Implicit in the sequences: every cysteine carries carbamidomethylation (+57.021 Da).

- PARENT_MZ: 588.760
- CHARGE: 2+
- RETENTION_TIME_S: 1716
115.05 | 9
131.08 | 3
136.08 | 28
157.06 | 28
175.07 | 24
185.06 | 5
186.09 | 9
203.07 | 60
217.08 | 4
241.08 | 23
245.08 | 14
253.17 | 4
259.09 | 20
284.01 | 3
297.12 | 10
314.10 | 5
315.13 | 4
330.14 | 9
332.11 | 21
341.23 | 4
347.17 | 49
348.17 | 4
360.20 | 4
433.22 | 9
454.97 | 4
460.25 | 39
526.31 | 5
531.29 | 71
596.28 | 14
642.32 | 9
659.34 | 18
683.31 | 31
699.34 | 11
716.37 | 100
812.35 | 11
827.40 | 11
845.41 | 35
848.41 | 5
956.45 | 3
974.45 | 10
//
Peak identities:
- 347.17: y3
- 460.25: y4
- 531.29: y5
- 659.34: y6
- 716.37: y7
- 845.41: y8
- 974.45: y9
- 203.07: b2
- 332.11: b3
- 330.14: y3-NH3
- 642.32: y6-NH3
- 699.34: y7-NH3
- 827.40: y8-H2O
- 956.45: y9-H2O
- 185.06: b2-H2O
- 314.10: b3-H2O
- 175.07: a2
- 186.09: int. GQ
- 217.08: int. DE-CO
- 241.08: int. EE-H2O
- 245.08: int. DE
- 259.09: int. EE
- 297.12: int. EGQ-H2O
- 315.13: int. EGQ
- 341.23: int. ALR
Best match: SDEEGQALRGD
Probability correct: 0.99
Competing matches: n/a
Molecular formula: C45H73N15O22
Theoretical neutral mass: 1175.5055 Da
Bond coverage: 7 of 10
From protein: Ras-related protein Rab-17 (RAB17, Q9H0T7)
Protein positions: 184-194
Organism: Homo sapiens
Precursor neutral mass: 1175.505 Da

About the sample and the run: Derived from Homo sapiens. Acquired with HCD fragmentation.